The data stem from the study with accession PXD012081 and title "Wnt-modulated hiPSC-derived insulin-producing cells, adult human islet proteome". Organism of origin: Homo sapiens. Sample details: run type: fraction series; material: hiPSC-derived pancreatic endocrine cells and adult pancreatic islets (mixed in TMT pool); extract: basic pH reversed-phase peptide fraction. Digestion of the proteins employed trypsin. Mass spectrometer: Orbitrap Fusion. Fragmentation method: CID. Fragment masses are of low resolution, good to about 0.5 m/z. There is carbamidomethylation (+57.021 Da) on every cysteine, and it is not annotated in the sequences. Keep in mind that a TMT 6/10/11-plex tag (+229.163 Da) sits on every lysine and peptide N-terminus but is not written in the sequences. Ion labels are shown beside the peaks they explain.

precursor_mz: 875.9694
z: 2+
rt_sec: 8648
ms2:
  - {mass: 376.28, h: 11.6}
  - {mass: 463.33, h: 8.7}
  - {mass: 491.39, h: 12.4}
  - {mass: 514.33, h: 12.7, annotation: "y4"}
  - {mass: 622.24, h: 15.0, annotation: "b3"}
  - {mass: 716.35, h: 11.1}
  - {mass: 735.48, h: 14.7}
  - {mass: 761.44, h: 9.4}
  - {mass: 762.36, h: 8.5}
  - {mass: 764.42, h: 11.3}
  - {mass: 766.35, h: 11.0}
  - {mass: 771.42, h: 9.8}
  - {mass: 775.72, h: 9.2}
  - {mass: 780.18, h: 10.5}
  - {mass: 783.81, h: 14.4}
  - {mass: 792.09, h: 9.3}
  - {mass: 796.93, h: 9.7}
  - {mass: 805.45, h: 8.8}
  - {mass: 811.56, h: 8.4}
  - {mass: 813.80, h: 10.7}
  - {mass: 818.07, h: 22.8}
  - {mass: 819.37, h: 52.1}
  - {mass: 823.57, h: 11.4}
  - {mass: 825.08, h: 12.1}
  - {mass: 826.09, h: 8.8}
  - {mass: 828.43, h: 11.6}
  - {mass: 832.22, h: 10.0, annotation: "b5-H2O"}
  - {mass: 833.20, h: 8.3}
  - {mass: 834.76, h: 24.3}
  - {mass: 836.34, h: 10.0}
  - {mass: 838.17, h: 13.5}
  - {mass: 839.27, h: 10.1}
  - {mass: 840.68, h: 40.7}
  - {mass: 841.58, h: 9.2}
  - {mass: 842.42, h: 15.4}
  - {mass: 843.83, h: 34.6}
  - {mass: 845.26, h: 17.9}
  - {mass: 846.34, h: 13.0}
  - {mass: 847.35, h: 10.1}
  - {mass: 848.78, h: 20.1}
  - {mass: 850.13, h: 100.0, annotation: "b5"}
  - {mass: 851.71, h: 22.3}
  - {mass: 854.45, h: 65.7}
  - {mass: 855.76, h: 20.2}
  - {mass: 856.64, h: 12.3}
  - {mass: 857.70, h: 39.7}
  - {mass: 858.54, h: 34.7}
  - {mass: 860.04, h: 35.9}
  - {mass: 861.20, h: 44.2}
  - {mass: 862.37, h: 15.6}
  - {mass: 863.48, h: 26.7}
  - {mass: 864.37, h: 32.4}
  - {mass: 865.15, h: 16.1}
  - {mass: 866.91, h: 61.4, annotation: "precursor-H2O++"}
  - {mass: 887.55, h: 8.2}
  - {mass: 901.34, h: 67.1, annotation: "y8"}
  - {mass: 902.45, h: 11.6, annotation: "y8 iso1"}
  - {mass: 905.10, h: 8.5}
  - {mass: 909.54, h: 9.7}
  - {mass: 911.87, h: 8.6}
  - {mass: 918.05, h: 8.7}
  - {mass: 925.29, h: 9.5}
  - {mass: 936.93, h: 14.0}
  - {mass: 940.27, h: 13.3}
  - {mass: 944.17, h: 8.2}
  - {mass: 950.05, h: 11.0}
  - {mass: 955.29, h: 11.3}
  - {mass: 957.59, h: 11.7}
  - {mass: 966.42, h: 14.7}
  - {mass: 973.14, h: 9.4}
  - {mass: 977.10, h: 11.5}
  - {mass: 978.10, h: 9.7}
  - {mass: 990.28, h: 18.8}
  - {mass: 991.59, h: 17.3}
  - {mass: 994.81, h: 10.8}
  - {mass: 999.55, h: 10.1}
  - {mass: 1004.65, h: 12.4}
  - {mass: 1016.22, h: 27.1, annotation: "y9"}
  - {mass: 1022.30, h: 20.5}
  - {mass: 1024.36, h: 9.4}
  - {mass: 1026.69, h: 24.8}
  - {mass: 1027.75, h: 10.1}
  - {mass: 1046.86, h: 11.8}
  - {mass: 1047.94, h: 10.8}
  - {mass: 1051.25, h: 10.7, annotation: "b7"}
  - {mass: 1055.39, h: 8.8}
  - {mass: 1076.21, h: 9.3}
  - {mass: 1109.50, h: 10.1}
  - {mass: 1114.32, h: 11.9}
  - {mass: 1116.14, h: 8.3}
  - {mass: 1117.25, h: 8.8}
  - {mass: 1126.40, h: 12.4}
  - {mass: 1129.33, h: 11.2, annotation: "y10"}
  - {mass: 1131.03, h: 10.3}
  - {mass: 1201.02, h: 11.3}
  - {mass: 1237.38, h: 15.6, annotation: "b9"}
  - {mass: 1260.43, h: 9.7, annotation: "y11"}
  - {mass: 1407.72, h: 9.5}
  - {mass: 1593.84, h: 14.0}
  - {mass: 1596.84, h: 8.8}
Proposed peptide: NFMLDSNGELLIR (prob. 0.99)
Chemical formula: C74[13C]4H128N19[15N]O23S
Precursor error: -2.5 ppm
Backbone bonds with an ion: 6 of 12
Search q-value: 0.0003
Protein match: Contactin-1 (CNTN1, Q12860)
Residues: 559-571
Protein's organism: Homo sapiens